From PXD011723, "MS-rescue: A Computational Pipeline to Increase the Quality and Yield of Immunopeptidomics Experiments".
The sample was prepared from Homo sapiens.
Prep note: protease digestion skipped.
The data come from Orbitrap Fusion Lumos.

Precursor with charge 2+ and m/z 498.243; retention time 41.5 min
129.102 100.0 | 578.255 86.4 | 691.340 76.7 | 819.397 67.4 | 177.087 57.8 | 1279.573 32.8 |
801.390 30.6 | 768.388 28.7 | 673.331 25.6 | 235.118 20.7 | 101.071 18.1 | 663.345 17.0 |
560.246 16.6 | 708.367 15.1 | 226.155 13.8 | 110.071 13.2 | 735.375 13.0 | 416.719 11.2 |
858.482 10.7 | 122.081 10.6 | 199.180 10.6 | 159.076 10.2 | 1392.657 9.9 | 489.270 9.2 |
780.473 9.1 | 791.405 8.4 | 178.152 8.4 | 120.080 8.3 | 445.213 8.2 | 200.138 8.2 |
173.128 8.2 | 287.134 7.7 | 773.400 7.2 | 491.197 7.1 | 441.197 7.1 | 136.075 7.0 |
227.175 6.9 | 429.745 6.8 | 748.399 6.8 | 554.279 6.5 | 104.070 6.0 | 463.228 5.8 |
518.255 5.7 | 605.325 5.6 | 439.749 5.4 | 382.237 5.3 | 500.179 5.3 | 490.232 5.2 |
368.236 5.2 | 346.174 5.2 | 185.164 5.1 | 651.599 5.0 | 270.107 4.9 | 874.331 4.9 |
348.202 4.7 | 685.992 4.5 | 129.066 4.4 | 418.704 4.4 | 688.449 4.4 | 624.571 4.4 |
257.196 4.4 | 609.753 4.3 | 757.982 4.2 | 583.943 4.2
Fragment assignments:
578.255 b5
691.340 b6
819.397 b7
177.087 y2
801.390 b7-H2O
673.331 b6-H2O
235.118 b2
101.071 Imm-Q
663.345 a6
560.246 b5-H2O
110.071 Imm-H
159.076 y2-H2O
791.405 a7
287.134 y3-H2O
441.197 int PIDD
554.279 int PIDDL
463.228 b4
346.174 b6^2
348.202 b3
Proposed peptide: HPIDDLQSA [99%]
Elemental formula: C42H66N12O16
Cleavages seen: 6 of 8
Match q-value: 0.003
Taxon: Homo sapiens